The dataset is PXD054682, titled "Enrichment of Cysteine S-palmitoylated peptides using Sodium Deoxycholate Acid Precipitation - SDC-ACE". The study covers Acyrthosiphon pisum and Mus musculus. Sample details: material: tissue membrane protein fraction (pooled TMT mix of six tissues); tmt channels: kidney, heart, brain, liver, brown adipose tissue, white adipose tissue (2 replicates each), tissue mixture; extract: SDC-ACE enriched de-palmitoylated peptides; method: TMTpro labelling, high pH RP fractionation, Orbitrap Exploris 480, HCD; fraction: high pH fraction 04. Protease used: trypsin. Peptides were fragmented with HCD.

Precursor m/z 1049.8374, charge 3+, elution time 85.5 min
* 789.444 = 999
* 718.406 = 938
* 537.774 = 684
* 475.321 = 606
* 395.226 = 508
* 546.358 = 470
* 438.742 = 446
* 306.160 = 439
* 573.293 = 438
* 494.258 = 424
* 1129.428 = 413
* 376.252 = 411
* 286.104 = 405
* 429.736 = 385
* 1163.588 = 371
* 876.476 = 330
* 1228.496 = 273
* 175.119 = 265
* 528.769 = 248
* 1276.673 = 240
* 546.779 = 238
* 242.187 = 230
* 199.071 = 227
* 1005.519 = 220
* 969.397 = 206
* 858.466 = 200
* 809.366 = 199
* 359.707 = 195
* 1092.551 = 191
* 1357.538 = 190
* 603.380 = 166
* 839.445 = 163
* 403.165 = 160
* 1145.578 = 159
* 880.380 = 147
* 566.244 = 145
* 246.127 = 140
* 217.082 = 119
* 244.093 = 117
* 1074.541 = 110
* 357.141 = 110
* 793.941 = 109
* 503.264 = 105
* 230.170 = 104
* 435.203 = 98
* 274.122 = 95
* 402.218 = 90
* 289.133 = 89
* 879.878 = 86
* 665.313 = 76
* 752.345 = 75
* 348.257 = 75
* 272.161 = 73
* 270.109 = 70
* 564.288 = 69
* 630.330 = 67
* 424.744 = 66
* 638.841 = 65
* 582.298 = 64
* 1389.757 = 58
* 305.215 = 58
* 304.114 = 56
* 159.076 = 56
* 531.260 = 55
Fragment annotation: 175.119 -> y1+, 306.160 -> y2+, 435.203 -> y3+, 566.244 -> y4+, 665.313 -> y5+, 752.345 -> y6+, 809.366 -> y7+, 969.397 -> y8+, 1129.428 -> y9+, 1228.496 -> y10+, 1357.538 -> y11+, 839.445 -> b14++, 289.133 -> y2-NH3+, 305.215 -> intact tag
Leading candidate: AVAGDASESALLK(+304.21)C(+57.02)IEVC(+57.02)C(+57.02)GSVMEMR (confidence 90%)
Mods: a TMTpro tag on K13, carbamidomethylation on C14, carbamidomethylation on C18 and carbamidomethylation on C19; Calculated mass: 3146.4863 Da; Intensity explained: 18%; Bond coverage: 12 of 25; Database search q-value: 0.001; Protein match: Sodium/potassium-transporting ATPase subunit alpha-1 (Atp1a1, Q8VDN2); Position in protein: 446-471; Organism: Mus musculus; Neutral mass: 3146.490 Da